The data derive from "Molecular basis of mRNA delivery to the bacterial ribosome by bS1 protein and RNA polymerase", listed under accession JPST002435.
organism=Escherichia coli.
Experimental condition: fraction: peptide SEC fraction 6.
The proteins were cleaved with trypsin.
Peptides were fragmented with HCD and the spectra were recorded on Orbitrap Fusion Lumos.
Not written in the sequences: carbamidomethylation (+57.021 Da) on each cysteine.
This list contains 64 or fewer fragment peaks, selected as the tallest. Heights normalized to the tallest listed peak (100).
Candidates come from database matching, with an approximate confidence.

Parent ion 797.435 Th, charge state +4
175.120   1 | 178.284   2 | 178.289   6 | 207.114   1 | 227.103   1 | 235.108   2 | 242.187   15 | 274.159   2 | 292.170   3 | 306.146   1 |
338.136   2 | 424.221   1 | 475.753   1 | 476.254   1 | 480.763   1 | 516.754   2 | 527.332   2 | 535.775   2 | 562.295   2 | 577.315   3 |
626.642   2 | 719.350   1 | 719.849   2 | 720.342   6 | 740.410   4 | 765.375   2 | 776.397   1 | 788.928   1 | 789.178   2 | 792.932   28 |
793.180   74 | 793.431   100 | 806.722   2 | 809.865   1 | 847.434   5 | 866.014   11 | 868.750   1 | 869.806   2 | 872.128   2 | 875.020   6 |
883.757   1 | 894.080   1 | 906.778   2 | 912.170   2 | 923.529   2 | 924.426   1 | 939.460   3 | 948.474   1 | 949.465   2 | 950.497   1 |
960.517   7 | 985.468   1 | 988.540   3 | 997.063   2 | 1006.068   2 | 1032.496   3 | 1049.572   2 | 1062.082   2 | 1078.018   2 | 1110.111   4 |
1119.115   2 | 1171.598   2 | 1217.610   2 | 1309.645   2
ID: QPEVKEEKPEFD(-18.01)PILLRPVDDLELTVR [0.20]; or QPEVKE(-18.01)EKPEFDPILLRPVDDLELTVR [0.05]; or QPEVKEE(-18.01)KPEFDPILLRPVDDLELTVR [0.05]
Precursor neutral mass: 3185.711 Da
What each peak is, taking the likeliest candidate:
175.120 y1 +R
875.020 y15 2+
923.529 y16 2+ +D(-18.01)
997.063 y17 2+ +F
1110.111 y19 2+ +PE
740.410 y19 3+
719.849 b12 2+
866.014 y15-H2O 2+
338.136 b3-NH3
950.497 b8-H2O
475.753 b8-H2O 2+
792.932 precursor-H2O 4+
793.180 precursor-NH3 4+
227.103 PE internal
476.254 b8-H2O 2+ 13C
793.431 precursor-NH3 4+ 13C